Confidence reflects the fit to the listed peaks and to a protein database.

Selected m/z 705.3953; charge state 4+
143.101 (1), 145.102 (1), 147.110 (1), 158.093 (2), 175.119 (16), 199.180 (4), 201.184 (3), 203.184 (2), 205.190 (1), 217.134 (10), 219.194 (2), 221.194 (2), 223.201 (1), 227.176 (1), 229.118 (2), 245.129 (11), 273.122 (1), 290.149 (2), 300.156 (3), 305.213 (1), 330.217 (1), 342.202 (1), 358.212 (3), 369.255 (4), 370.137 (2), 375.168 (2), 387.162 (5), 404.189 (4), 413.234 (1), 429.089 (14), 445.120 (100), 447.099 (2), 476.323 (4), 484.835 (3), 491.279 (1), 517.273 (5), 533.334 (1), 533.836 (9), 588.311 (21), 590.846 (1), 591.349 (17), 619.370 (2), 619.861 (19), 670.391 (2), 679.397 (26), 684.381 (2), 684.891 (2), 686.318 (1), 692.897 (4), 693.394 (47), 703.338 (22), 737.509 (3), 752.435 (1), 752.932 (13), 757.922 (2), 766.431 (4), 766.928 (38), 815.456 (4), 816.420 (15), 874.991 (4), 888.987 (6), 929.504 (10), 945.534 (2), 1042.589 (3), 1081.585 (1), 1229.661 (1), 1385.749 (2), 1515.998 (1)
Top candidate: [iTRAQ8plex]-K[iTRAQ8plex]TLDDGFFPFIILDAINDR
Confidence in the match: 99%
Modified residues: an iTRAQ 8-plex tag on the N-terminus and an iTRAQ 8-plex tag on K1; Molecular formula: C117[13C]14H204N30[15N]2O36; Monoisotopic mass: 2817.5526 Da; Intensity explained: 60%; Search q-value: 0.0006; Precursor neutral mass: 2817.552 Da; Order not shown by the fragments: T2-L3
Labelled peaks: 158.093 is y1-NH3 | 175.119 is y1 | 199.180 is internal II-CO | 217.134 is internal FP-CO | 227.176 is internal II | 229.118 is internal LD | 245.129 is internal FP | 273.122 is y2-NH3 | 290.149 is y2 | 300.156 is internal LDA | 305.213 is whole tag | 342.202 is internal ILD | 358.212 is internal PFI | 369.255 is b1^2 | 387.162 is y3-NH3 | 404.189 is y3 | 413.234 is internal ILDA | 476.323 is b3^2 | 517.273 is y4 | 533.836 is b4^2 | 588.311 is y5 | 591.349 is b5^2 | 619.861 is b6^2 | 684.381 is b7-H2O^2 | 684.891 is b7-NH3^2 | 686.318 is y6-NH3 | 693.394 is b7^2 | 703.338 is y6 | 737.509 is b1 | 757.922 is b8-H2O^2 | 766.928 is b8^2 | 815.456 is b9^2 | 816.420 is y7 | 888.987 is b10^2 | 929.504 is y8 | 945.534 is b11^2 | 1042.589 is y9

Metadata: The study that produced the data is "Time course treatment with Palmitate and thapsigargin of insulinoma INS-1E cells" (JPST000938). organism=Rattus rattus. Sample conditions: material: INS-1E insulinoma cells; strain: INS-1E. Enzyme: trypsin. Which instrument and fragmentation? LTQ Orbitrap Velos and HCD.